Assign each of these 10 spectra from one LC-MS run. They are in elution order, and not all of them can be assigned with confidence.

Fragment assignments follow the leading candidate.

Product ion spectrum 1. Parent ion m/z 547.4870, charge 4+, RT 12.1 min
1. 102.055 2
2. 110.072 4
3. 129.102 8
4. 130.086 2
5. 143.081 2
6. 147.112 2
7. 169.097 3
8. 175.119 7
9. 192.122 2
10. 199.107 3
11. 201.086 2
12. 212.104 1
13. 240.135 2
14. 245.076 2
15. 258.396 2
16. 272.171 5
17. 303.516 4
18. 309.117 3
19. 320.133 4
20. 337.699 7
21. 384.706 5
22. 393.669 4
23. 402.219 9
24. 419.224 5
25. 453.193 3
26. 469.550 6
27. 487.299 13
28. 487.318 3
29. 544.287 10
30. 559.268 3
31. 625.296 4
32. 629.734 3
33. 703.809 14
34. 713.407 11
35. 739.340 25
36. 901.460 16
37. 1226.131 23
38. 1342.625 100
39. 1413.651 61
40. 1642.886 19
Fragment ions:
y1 +R	175.119
y5++	337.699
y6++ +E	402.219
y11++	703.809
y11+++	469.550
y12++ +A	739.340
y4-NH3	544.287
y11-CH4SO	1342.625
y12-CH4SO	1413.651
a1	102.055
internal HAPM[Oxidation]	453.193
imm. H	110.072
Best hit: EGADEAHAPM[Oxidation]DEDELRTER
Assignment confidence: highly likely
Modified residues: oxidation on M10
Elemental formula: C86H135N27O38S
Error: +0.3 ppm
Bond coverage: 5 of 18

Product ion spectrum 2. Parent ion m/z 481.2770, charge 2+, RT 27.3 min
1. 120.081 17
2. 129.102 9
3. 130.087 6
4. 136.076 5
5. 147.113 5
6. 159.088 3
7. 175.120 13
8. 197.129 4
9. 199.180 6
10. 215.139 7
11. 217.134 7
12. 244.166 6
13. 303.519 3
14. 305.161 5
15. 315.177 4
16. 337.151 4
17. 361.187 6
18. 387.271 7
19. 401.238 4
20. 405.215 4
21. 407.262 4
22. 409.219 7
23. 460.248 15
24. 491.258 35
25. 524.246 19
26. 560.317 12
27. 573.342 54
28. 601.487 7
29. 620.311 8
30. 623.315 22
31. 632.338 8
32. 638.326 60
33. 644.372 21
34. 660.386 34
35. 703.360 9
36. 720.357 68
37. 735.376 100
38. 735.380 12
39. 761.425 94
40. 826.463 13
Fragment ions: none
Best hit: no confident match

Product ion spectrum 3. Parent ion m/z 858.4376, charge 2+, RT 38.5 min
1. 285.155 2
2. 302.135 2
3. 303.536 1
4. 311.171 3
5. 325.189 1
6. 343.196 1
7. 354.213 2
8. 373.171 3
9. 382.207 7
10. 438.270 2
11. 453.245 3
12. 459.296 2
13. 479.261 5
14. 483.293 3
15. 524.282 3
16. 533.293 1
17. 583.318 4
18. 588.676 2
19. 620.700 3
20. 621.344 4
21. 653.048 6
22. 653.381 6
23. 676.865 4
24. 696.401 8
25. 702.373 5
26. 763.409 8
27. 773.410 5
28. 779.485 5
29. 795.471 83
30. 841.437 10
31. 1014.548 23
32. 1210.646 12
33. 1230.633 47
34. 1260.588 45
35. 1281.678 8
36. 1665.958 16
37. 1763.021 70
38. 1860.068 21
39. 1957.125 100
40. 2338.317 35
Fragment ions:
y4	459.296
y7 +GAD	702.373
y8 +A	773.410
y10 +LQ	1014.548
y12 +TD	1230.633
b3 +TEA	302.135
b4 +A	373.171
Best hit: TEAALTDLQAGADAQLK
Assignment confidence: more likely than not

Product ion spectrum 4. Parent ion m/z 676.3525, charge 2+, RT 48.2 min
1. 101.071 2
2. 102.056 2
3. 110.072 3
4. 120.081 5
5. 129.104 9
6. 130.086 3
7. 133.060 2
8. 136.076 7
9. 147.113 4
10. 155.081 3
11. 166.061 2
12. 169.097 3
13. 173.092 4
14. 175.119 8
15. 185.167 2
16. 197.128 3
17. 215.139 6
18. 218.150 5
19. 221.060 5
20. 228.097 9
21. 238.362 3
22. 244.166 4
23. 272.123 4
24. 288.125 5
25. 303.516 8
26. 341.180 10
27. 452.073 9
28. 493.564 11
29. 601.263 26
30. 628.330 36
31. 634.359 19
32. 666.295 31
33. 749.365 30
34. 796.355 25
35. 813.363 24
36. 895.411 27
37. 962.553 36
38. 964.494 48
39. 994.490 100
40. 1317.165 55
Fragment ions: none
Best hit: no peptide assigned

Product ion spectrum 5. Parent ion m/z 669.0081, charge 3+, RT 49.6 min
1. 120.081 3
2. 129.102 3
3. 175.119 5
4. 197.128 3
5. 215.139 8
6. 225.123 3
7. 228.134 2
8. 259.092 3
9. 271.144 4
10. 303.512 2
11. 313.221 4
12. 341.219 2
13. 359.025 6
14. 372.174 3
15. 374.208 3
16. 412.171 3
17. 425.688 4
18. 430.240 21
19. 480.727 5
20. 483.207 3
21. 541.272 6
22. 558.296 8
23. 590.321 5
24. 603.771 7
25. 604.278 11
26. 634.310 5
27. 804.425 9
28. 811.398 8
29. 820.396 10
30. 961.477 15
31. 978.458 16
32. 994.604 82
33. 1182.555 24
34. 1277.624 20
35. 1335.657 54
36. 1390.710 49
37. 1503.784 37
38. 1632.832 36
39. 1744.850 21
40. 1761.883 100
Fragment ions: none
Best hit: none found
Part of the spectrum fits: EIEELLSRDDFVQPASR [z=3] - y1 175.119, b3 372.174, y4 430.240, y5 558.296, y11 1277.624, y12 1390.710, y13 1503.784, y14 1632.832, y15 1761.883

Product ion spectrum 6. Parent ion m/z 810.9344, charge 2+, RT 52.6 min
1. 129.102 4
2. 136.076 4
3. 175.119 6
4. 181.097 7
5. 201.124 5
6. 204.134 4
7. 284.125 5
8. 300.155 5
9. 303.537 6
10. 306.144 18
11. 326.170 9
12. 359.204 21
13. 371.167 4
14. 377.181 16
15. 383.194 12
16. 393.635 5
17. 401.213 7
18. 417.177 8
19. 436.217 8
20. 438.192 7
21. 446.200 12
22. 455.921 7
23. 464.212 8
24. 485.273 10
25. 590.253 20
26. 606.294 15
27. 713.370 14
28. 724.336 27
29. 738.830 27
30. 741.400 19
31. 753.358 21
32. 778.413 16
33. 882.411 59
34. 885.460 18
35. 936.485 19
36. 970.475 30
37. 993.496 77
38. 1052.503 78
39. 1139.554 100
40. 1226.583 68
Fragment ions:
y1 +R	175.119
y3 +PS	359.204
y6 +YSD	724.336
y8 +LV	936.485
y9 +G	993.496
imm. Y	136.076
Best hit: LTLSNVGLVYSDPSR
Assignment confidence: more likely than not

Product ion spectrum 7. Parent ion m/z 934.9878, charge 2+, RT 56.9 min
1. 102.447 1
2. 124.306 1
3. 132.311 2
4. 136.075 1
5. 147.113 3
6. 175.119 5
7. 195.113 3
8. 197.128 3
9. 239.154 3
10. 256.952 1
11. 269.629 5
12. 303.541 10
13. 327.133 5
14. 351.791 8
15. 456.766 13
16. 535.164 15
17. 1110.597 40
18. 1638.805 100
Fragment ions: none
Best hit: unknown

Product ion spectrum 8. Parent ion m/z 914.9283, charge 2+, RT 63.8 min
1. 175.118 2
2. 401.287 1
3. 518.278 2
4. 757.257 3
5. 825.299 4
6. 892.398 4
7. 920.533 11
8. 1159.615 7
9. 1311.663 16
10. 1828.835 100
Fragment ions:
y1 +R	175.118
y3 +LI	401.287
y7	920.533
y8++ +D	518.278
y10 +FE	1311.663
prec	1828.835
Best hit: [Gln->pyro-Glu]-QYAGDFEDYRAELIR
Assignment confidence: highly likely
Modified residues: cyclisation to pyroglutamate on the N-terminus
Elemental formula: C82H117N21O27
Error: -0.4 ppm
Bond coverage: 5 of 14

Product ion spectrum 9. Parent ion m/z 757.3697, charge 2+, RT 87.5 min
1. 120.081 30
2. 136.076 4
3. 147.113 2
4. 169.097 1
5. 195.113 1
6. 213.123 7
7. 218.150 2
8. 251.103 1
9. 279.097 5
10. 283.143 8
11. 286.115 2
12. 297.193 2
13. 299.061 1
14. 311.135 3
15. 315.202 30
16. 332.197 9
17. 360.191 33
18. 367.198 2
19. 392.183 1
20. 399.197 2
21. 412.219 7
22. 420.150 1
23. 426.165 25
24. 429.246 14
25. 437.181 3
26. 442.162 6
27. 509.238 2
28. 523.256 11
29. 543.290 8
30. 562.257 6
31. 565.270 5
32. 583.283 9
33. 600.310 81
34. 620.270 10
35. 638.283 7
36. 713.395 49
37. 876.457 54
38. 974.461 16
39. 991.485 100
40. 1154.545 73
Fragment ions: none
Best hit: unassigned

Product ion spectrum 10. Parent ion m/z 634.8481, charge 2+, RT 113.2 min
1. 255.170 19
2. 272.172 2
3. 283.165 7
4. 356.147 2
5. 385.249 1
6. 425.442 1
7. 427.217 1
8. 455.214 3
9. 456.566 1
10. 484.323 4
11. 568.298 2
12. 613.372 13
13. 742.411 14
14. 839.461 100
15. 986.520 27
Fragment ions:
y6	742.411
y7 +P	839.461
internal PIDE	455.214
Best hit: LTSGAPIPIDER
Assignment confidence: less likely

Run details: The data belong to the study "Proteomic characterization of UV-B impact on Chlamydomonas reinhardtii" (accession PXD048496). Material from Chlamydomonas reinhardtii was analysed. Cells disrupted with glass beads; membrane-enriched pellet solubilized in SDS/Laemmli, stacked in NuPAGE gel, in-gel trypsin digestion; nanoLC-MS/MS on a C18 column with 120-min gradient, Q Exactive HF, label-free. Sample conditions: material: cells, membrane-enriched pellet; treatment: control (UV-B blocked); time: 16 h; medium: High Salt Medium. Peptides were produced with trypsin as the protease. Instrument used: Q Exactive HF.